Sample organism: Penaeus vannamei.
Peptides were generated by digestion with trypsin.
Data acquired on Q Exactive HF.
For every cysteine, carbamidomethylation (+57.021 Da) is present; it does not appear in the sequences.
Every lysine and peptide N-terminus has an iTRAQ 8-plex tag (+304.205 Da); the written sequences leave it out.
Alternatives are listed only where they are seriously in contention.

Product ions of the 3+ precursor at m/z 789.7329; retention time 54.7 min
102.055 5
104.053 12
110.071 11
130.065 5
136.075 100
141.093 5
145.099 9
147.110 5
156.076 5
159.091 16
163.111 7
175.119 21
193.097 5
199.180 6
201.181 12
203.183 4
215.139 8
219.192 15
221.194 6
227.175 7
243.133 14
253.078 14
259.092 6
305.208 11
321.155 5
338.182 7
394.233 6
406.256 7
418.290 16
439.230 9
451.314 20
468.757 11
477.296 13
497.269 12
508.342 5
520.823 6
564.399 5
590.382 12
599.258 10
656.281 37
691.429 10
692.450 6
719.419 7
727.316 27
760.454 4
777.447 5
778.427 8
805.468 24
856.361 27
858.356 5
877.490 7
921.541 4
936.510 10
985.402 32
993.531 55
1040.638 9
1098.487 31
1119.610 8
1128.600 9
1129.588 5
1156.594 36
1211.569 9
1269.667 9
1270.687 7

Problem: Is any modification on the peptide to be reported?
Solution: None.

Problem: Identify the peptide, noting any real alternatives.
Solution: TALTNMGYILEEAGCTYR (good, 90%)

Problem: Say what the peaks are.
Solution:
175.119: y1+ +R
338.182: y2+ +Y
439.230: y3+ +T
599.258: y4+ +C
656.281: y5+ +G
727.316: y6+ +A
856.361: y7+ +E
985.402: y8+ +E
1098.487: y9+ +L
1211.569: y10+ +I
406.256: b1+ +T
477.296: b2+ +A
590.382: b3+ +L
691.429: b4+ +T
805.468: b5+ +N
936.510: b6+ +M
993.531: b7+ +G
1156.594: b8+ +Y
1269.667: b9+ +I
321.155: y2-NH3+
1128.600: a8+
199.180: internal IL-CO
215.139: internal LT
227.175: internal IL
243.133: internal LE
259.092: internal EE
102.055: immonium E
104.053: immonium M
136.075: immonium Y

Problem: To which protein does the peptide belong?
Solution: Uncharacterized protein (C7M84_008115, A0A3R7PPZ0), residues 58 to 75.

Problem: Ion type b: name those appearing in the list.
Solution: b1, b2, b3, b4, b5, b6, b7, b8 and b9.

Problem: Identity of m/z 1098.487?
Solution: The signal at m/z 1098.487 is annotated y9+: the last 9 residues (LEEAGCTYR), charge 1+.